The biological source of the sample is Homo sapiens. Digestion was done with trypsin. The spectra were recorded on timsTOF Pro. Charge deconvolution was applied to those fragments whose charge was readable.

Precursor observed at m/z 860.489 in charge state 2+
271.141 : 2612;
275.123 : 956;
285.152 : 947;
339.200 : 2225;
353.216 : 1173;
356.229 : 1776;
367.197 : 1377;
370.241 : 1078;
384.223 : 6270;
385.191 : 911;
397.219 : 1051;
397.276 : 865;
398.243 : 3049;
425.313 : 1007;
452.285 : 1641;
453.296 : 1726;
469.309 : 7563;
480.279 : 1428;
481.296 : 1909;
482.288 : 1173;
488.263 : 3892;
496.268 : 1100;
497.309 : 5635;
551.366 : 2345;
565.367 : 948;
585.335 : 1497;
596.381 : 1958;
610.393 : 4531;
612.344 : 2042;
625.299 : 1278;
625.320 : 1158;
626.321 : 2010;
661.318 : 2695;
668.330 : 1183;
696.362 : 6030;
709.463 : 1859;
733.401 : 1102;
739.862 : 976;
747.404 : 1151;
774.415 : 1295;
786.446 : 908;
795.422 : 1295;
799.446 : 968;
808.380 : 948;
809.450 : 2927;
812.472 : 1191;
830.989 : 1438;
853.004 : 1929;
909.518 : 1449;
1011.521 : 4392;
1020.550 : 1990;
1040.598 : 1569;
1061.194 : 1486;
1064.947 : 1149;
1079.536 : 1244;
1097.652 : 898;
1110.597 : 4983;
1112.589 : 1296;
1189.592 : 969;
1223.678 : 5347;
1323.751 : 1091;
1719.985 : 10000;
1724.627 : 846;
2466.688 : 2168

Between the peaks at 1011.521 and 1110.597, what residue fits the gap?
The step is 99.076; valine (V) has residue mass 99.068 and matches it.

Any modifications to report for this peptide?
No.

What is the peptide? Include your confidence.
LLGNVLVCVLAHHFGK (confidence 0.99)

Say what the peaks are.
mz,ion
271.141,internal-GNV
384.223,internal-LGNV
398.243,b4
480.279,b5-NH3
488.263,y4
497.309,b5
610.393,b6
612.344,y11^2+
625.320,y5
696.362,y6
709.463,b7
747.404,y14^2+
809.450,y7
812.472,b8
1011.521,y9
1110.597,y10
1223.678,y11
1719.985,precursor

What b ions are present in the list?
b4, b5, b6, b7 and b8.

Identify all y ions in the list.
y4, y5, y6, y7, y9, y10, y11 and y14.

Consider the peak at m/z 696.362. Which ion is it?
The annotation at m/z 696.362 is y6, which stands for the last 6 residues (AHHFGK), charge 1+.

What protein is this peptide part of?
Hemoglobin subunit beta (HBB, P68871), residues 106 to 121.